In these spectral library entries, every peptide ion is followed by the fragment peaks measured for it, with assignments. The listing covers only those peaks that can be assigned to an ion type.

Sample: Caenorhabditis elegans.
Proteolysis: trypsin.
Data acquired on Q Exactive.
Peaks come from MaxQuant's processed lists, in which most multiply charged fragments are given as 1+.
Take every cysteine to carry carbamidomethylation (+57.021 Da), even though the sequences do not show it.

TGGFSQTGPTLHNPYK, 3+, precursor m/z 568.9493
BEGIN PEAKS
147.112 ... 438 "y1"
159.076 ... 856 "b2"
177.102 ... 227 "internal-GF-CO"
205.096 ... 156 "internal-GF"
212.103 ... 183 "internal-NP"
216.098 ... 999 "b3"
230.114 ... 99 "internal-QT"
235.107 ... 100 "internal-FS"
252.108 ... 93 "internal-HN"
407.228 ... 445 "y3"
513.770 ... 73 "y9++"
521.270 ... 331 "y4"
658.329 ... 370 "y5"
671.839 ... 107 "y12++"
969.513 ... 320 "y8"
1026.527 ... 517 "y9"
1127.587 ... 335 "y10"
1238.622 ... 293 "y11-NH3"
END PEAKS
Assignment confidence: near certain, 99%